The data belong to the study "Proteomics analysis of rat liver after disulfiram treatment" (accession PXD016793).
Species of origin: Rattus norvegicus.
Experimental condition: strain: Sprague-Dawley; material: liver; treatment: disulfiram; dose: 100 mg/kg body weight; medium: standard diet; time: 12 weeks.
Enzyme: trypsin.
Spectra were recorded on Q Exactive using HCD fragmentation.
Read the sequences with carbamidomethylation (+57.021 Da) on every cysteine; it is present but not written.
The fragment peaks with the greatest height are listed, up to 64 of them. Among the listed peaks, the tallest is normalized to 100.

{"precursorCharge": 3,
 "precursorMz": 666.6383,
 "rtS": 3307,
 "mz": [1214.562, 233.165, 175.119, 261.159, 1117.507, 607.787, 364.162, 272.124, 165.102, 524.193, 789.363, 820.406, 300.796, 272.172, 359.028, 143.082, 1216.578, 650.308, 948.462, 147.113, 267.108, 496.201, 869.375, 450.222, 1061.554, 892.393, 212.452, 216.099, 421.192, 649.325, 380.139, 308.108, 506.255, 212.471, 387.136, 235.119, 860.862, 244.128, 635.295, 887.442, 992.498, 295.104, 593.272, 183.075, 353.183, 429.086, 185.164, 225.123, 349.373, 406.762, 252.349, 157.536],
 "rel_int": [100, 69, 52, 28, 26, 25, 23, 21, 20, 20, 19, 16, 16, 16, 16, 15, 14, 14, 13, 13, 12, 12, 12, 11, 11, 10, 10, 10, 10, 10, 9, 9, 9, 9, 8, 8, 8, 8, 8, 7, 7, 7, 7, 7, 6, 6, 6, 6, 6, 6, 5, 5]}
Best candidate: IFCPEHPPQQEETTER - 99%
Mods: only the fixed ones | Chemical formula: C85H128N24O30S | Share of listed intensity explained: 56% | Bond coverage: 8 of 15 | Residues the ladder does not order: I1-F2, P4-H6, P8-Q9, Q10-E11, T13-E15
Peaks accounted for: 175.119 y1, 506.255 y4, 635.295 y5, 892.393 y7, 1117.507 y9, 1214.562 y10, 607.787 y10++, 789.363 y13++, 869.375 y14++, 261.159 b2, 421.192 b3, 860.862 y14-NH3++, 233.165 a2, 235.119 internal HP, 267.108 internal EH, 308.108 internal FC, 364.162 internal PEH, 524.193 internal CPEH